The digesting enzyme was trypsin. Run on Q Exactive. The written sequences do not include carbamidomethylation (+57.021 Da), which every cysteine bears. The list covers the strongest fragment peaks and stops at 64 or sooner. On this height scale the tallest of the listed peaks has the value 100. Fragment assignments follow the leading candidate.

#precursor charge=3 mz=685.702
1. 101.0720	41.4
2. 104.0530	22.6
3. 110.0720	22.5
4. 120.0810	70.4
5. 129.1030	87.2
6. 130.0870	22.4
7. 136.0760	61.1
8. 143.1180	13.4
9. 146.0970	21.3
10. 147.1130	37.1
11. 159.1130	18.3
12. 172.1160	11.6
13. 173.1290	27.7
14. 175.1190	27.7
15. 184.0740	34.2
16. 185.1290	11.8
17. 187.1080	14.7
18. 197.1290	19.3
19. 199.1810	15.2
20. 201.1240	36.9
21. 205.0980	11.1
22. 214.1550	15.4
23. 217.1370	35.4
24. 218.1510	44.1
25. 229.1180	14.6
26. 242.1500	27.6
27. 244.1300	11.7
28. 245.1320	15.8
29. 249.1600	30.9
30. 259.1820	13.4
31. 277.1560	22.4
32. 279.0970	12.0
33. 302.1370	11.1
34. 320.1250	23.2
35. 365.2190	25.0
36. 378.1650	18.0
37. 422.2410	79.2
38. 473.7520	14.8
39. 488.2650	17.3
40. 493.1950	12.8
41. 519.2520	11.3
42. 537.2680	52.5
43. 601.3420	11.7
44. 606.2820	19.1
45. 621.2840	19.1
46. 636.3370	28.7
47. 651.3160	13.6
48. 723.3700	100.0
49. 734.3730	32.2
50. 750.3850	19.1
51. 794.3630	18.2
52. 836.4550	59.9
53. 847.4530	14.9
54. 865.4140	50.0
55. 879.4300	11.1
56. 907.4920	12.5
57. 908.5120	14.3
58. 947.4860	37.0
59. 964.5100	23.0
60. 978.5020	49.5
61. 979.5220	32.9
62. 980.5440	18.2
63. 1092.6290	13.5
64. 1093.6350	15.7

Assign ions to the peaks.
147.11 → y1
218.15 → y2
365.22 → y3
422.24 → y4
537.27 → y5
636.34 → y6
723.37 → y7
836.46 → y8
964.51 → y9
245.13 → b2
651.32 → b5
750.39 → b6
865.41 → b7
978.50 → b8
129.10 → y1-H2O
130.09 → y1-NH3
201.12 → y2-NH3
519.25 → y5-H2O
947.49 → y9-NH3
473.75 → y9-H2O^2
217.14 → a2
159.11 → internal SV-CO
187.11 → internal SV
205.10 → internal GF
214.16 → internal IQ-CO
229.12 → internal DL
242.15 → internal IQ
244.13 → internal KD
279.10 → internal DY
302.14 → internal SVD
320.13 → internal DGF
378.17 → internal DYV
493.20 → internal DYVD
101.07 → imm Q
104.05 → imm M
120.08 → imm F
136.08 → imm Y

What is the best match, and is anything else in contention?
MLKDYVDLIQLSVDGFAK, 0.99

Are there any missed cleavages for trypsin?
The chain stayed uncut after K3, which makes 1.

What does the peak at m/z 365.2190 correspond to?
m/z 365.2190 is assigned as y3, that is, the last 3 residues (FAK), charge 1+.